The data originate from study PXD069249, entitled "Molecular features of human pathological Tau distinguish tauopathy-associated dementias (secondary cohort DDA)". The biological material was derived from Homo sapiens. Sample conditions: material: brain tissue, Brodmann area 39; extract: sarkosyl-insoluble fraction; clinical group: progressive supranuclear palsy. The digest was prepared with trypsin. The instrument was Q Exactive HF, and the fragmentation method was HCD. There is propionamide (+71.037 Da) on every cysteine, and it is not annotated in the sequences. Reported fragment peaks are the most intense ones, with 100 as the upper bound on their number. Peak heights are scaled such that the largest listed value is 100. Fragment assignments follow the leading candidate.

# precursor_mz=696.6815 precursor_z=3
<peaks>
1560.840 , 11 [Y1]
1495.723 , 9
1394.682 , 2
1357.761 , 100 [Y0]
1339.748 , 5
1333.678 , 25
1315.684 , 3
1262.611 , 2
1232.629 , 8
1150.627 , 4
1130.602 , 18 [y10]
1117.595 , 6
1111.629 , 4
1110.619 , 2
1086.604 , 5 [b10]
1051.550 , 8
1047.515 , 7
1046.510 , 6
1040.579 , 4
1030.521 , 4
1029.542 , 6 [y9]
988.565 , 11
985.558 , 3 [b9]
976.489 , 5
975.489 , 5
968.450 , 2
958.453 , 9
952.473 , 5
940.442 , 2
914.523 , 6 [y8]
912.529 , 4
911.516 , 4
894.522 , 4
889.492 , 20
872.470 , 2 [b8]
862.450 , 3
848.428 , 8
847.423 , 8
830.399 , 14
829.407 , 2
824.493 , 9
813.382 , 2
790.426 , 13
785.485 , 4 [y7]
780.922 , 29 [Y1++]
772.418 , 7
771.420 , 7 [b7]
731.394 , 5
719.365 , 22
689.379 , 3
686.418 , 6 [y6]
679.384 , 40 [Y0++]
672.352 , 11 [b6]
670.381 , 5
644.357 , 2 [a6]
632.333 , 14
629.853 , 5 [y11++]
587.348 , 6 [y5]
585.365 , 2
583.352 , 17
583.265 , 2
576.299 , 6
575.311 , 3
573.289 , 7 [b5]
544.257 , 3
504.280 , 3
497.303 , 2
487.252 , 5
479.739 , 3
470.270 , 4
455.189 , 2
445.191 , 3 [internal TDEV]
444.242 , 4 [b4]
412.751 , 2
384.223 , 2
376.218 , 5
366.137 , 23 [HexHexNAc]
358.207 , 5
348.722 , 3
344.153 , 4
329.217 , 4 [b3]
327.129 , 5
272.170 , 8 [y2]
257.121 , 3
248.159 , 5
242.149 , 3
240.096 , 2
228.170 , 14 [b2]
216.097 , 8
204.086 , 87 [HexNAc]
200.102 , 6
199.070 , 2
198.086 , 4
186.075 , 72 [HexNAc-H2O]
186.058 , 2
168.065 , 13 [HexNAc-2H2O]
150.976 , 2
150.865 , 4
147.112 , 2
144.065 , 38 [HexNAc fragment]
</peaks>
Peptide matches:
1) VKTDEVVTLTPR + O-linked sugar of composition HexNAc2Hex2 (+730.264 Da) (site open) (90%)
Neutral mass: 2087.023 Da